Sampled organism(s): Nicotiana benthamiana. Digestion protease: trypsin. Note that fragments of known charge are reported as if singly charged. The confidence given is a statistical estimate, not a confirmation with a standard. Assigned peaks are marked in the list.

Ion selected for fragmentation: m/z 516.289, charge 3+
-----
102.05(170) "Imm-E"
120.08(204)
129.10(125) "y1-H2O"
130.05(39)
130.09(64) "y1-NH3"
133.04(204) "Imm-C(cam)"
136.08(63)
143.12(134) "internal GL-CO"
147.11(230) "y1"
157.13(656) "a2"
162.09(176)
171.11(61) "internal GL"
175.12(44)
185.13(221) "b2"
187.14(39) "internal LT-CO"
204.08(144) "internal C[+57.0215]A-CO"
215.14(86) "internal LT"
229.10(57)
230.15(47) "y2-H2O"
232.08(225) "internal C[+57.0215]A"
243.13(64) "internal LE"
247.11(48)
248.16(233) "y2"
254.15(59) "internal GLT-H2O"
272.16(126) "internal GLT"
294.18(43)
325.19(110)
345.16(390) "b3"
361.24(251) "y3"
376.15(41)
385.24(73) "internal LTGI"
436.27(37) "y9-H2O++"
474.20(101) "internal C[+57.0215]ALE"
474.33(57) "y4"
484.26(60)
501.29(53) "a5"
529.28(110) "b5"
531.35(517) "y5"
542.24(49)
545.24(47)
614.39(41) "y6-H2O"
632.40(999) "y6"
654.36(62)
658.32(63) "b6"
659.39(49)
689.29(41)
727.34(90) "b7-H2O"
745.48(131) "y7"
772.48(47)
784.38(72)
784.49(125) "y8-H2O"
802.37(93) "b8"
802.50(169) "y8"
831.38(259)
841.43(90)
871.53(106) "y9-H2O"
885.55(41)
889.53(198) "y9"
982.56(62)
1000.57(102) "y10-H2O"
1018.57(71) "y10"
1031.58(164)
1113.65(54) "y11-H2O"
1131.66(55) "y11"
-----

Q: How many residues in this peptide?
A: Its length is 15 residues.

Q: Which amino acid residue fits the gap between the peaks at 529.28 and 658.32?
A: A difference of 129.04 is observed; it matches glutamate (E), residue mass 129.04.

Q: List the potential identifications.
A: AIC[+57.0215]ALESGLTGILTK
Match confidence: near certain, 99%

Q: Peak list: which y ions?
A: y1, y2, y3, y4, y5, y6, y7, y8, y9, y10 and y11.